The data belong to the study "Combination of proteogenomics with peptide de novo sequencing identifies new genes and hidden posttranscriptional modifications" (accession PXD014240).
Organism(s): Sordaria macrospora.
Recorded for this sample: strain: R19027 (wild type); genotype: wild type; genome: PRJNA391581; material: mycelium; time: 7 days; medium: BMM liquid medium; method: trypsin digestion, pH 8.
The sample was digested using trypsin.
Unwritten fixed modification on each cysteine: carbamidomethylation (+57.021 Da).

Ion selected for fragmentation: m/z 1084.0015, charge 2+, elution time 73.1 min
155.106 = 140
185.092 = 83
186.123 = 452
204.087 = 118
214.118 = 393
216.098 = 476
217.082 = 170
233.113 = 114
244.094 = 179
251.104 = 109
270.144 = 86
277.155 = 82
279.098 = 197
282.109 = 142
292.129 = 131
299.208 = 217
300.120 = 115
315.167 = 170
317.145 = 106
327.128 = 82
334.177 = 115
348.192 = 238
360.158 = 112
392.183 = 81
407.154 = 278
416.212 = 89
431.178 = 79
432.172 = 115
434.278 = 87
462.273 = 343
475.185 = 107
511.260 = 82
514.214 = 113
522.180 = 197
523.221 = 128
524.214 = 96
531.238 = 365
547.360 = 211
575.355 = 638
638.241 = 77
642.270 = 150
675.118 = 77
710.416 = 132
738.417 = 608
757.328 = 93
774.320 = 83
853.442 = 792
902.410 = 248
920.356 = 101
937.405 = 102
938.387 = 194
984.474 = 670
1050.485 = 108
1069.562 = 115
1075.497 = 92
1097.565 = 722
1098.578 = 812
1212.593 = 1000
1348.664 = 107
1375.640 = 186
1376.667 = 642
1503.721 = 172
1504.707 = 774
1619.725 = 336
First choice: KVAYLYDMIDYQDTTNVD - 0.99
Molecular formula: C96H143N21O34S
Calculated mass: 2165.9827 Da
Source protein: Thioredoxin domain-containing protein (SMACR_07435, A0A8S8ZLW2)
Protein's organism: Sordaria macrospora
Cleavage: one end was not made by the enzyme
Residues whose order the peaks leave open: K1-A3, Y11-Q12, D13-N16, V17-D18
Labelled peaks:
y2+: 233.113
b3+: 299.208
b4+: 462.273
b5+: 575.355
b6+: 738.417
b7+: 853.442
b8+: 984.474
b9+: 1097.565
b10+: 1212.593
b12+: 1503.721
y4-NH3+: 431.178
y5-H2O+: 531.238
y7-H2O+: 774.320
b15-NH3++: 902.410
a4+: 434.278
a5+: 547.360
int(NV-CO): 186.123
int(NV): 214.118
int(TN): 216.098
int(DT): 217.082
int(QD): 244.094
int(YD-CO): 251.104
int(YL): 277.155
int(YD): 279.098
int(YQ): 292.129
int(TNV): 315.167
int(TTN): 317.145
int(VAY): 334.177
int(AYL): 348.192
int(DMI): 360.158
int(LYD): 392.183
int(DYQ): 407.154
int(TTNV): 416.212
int(DTTN): 432.172
int(DMID): 475.185
int(DYQD): 522.180
int(LYDM): 523.221